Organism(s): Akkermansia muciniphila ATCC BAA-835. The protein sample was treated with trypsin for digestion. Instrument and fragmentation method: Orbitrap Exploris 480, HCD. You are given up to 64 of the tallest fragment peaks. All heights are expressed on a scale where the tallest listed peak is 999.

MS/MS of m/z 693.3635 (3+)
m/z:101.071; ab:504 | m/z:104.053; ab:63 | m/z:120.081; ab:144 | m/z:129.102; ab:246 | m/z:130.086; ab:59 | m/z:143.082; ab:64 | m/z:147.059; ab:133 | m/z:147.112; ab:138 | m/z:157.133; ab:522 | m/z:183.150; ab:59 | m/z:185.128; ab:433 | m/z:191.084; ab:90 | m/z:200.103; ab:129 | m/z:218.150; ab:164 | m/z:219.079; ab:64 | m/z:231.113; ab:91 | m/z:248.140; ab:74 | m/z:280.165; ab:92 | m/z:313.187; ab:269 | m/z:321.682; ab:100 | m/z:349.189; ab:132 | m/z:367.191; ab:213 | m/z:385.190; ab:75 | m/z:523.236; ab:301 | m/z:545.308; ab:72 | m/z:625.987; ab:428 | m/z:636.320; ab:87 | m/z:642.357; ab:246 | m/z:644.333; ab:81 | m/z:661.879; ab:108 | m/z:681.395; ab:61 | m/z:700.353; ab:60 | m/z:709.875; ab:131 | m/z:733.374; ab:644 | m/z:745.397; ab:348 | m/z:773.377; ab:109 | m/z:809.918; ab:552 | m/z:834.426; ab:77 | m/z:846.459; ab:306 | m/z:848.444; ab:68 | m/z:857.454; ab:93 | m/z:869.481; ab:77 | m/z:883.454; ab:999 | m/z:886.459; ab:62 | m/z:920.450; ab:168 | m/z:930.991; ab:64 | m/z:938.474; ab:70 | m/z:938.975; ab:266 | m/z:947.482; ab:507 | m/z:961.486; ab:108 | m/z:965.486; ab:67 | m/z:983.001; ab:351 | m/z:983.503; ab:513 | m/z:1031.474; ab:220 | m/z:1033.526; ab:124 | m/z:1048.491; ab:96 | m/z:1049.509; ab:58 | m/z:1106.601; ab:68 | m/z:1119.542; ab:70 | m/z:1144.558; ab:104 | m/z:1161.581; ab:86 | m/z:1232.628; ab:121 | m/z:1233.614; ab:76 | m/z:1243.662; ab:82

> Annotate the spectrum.
101.071 imm. Q | 104.053 imm. M | 120.081 imm. F | 129.102 y1-H2O | 130.086 y1-NH3 | 147.112 y1 | 157.133 a2 | 185.128 b2 | 200.103 internal-AQ | 218.150 y2 | 313.187 b3 | 349.189 y3 | 367.191 y6 2+ | 385.190 internal-PIC(pam) | 523.236 y4 | 636.320 y5 | 709.875 y12 2+ | 733.374 y6 | 745.397 y13 2+ | 809.918 y14 2+ | 846.459 y7 | 883.454 y15 2+ | 938.474 y16-H2O 2+ | 938.975 y16-NH3 2+ | 947.482 y16 2+ | 961.486 y8 | 983.001 y17 2+ | 983.503 y17 2+ isotope | 1232.628 b11

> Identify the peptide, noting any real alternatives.
#1 LAQFEASRLTDLPIC(pam)MAK (probable, 90%)

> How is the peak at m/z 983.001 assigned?
The m/z 983.001 peak is y17 2+, meaning the last 17 residues (AQFEASRLTDLPICMAK), charge 2+.

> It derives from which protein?
Formate--tetrahydrofolate ligase (fhs, B2UN63), residues 473 to 490.